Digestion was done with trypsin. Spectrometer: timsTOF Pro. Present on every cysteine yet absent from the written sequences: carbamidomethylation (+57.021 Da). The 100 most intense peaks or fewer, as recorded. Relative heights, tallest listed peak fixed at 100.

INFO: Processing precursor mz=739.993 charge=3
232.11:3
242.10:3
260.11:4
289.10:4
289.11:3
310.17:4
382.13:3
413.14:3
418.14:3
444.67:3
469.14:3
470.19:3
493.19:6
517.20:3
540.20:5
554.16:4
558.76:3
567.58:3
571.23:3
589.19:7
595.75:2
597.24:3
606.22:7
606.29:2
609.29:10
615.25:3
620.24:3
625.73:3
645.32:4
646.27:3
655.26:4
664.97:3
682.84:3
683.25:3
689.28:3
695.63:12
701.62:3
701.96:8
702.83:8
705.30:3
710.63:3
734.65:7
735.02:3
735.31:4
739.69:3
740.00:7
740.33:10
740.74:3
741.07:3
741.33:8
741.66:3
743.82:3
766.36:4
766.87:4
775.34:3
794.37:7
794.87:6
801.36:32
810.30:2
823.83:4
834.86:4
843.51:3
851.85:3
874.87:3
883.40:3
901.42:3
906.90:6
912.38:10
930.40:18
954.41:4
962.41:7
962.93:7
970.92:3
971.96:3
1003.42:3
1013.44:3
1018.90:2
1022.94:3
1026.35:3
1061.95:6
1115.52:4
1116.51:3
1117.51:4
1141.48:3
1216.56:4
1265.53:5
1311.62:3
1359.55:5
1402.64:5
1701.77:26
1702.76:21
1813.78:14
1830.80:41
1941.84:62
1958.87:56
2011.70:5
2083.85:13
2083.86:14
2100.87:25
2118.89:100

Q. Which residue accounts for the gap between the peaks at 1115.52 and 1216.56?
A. Peak-to-peak difference 101.04; matches threonine (T), residue mass 101.05.

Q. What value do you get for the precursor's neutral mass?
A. Neutral mass: 2216.957 Da; formula: (m/z − 1.00728) × 3.

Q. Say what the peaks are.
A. 232.11 a2 | 260.11 b2 | 289.10 CQ internal | 310.17 y2 | 418.14 CQE internal | 517.20 b4 | 615.25 y4-H2O | 794.37 y13(2+) | 794.87 y13(2+) isotope | 801.36 y6 | 906.90 y15-H2O(2+) | 912.38 y7-H2O | 930.40 y7 | 970.92 y16-H2O(2+) | 1115.52 y9 | 1216.56 y10 | 1402.64 y11 | 1701.77 y14 | 1702.76 y14 isotope | 1813.78 y15-NH3 | 1830.80 y15 | 1941.84 y16-NH3 | 1958.87 y16 | 2100.87 y17-H2O | 2118.89 y17

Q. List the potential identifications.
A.
  VCQENGQWTGKEPACYYK, 99%

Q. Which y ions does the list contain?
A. y2, y6, y7, y9, y10, y11, y13, y14, y15, y16 and y17.

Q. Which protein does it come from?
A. C3/C5 convertase (LOC116064868, A0A8C9YEC5, Sander lucioperca), residues 194 to 211.

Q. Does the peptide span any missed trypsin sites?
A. The missed-cleavage count is 1, with no cut after K11.